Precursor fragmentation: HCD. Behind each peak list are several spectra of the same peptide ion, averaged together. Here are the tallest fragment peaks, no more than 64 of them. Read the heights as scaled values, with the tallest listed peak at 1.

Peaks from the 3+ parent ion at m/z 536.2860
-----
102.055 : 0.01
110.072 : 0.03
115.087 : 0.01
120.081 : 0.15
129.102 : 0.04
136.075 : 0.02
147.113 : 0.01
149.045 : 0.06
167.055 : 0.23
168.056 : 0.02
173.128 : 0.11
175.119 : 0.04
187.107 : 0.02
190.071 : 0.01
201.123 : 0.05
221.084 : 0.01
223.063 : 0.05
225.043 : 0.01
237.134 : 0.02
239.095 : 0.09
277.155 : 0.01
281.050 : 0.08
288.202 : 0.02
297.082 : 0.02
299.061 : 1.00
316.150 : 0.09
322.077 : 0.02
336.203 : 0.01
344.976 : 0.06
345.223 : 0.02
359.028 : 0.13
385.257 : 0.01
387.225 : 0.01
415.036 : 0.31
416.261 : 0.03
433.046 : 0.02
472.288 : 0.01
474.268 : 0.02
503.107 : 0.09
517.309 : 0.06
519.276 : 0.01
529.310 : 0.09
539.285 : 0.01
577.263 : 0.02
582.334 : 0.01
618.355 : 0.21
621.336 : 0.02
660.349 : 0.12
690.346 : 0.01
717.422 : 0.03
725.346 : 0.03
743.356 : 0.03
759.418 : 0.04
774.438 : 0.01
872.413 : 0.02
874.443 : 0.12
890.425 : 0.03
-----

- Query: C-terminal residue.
  Arginine, symbol R.

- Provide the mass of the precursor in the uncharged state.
  In daltons, 1605.836, from (m/z − 1.00728) × 3.

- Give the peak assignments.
  y1+: 175.12
y2+: 288.20
y3+: 416.26
y4+: 517.31
y5+: 618.36
y6+: 717.42
b7+: 743.36
b8+: 890.43
b5-H2O+: 539.29
b7-H2O+: 725.35
b8-H2O+: 872.41
a1+: 102.06
imm F: 120.08

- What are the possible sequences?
  EALKDADFVTTQLR
Chance of being right: 99%

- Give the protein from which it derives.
  6-phospho-beta-glucosidase (chbF, P17411), residues 76 to 89.

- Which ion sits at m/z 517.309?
  The peak at m/z 517.309 belongs to y4+, i.e. the last 4 residues (TQLR), charge 1+.

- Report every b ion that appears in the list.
  b7 and b8.

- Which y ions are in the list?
  y1, y2, y3, y4, y5 and y6.